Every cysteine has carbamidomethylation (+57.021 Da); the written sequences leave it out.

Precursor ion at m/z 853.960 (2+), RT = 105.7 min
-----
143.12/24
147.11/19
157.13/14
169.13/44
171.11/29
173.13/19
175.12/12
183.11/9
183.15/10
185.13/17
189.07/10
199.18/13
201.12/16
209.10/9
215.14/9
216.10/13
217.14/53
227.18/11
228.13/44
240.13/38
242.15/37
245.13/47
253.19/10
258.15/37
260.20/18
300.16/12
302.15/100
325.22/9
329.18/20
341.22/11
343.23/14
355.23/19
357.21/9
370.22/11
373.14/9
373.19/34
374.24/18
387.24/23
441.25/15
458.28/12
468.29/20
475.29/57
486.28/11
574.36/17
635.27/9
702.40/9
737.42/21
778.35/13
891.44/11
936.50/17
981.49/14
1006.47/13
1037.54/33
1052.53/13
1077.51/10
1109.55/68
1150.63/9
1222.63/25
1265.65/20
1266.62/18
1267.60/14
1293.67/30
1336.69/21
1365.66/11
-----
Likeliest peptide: IGSIADITSFSFHAIK [high]
Modifications: none; Share of listed intensity explained: 24%; Bond coverage: 11 of 15; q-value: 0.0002; Source protein: DegT/DnrJ/EryC1/StrS aminotransferase family protein (HMPREF0397_1958, D5RFH3); Species: Fusobacterium nucleatum; Stretches of unproven order: I1-G2, S9-F10, S11-F12, H13-A14
Fragment assignments: b3-H2O (240.13); b3 (258.15); y9 (1037.54); b2 (171.11); a2 (143.12); y12 (1336.69); y4 (468.29); y11 (1265.65); int. GSIA (329.18); y1 (147.11); y2 (260.20); y8 (936.50); int. IAD (300.16); y10 (1150.63); y6 (702.40)
Another precursor seems to contribute: LMGIALGAEDYVTNLK (2+, m/z 854.46): b2 (245.13); b3 (302.15); y3 (374.24); y4 (475.29); b5 (486.28); y5 (574.36); y6 (737.42); y8 (981.49); y9 (1052.53); y10 (1109.55); y11 (1222.63); y12 (1293.67)

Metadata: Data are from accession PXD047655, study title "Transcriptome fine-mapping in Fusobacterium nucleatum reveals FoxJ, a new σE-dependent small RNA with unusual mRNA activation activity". Material from Fusobacterium nucleatum subsp. nucleatum ATCC 23726 was analysed. The sample: strain: ATCC 23726; material: cells; genome: NZ_CP028109.1. Digestion enzyme: trypsin. Tandem mass spectra were obtained on Orbitrap Fusion by means of HCD fragmentation.